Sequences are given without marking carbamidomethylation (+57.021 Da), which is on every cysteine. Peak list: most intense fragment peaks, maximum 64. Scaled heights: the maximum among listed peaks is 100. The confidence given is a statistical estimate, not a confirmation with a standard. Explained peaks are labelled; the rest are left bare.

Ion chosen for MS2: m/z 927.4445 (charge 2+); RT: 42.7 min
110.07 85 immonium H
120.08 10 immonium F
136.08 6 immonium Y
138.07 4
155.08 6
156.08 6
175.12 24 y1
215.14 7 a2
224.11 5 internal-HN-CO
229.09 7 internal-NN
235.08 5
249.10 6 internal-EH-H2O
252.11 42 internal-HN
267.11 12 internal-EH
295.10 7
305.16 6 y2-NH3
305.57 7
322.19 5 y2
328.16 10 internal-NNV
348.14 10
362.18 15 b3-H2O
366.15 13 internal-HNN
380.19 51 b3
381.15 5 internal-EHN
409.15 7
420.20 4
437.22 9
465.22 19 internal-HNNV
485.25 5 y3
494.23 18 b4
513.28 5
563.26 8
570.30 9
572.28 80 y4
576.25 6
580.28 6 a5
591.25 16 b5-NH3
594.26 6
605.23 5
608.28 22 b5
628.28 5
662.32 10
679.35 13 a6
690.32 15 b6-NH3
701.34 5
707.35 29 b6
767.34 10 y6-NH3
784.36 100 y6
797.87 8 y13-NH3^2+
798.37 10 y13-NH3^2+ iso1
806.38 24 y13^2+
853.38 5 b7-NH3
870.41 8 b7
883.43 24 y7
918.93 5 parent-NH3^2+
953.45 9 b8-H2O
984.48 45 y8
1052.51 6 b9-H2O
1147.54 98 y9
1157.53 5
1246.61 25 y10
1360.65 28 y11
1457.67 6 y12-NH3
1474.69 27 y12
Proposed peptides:
1. LEHNNVYTVPDSYFR	0.99
PTMs: none
Calculated mass: 1852.8744 Da
Error: +0.0 ppm
Bonds covered: 12 of 14
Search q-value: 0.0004
Protein: Fibromodulin (Fmod, P50608)
Protein positions: 251-265
Observed mass: 1852.874 Da
Specificity: one end was not made by the enzyme
Order taken from the database: L1-E2, P10-D11

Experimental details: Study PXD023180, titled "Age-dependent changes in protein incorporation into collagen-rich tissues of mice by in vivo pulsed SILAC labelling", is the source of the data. The sample comes from Mus musculus. Experimental condition: treatment: pulsed SILAC heavy lysine diet. Digestion: trypsin. These are HCD spectra.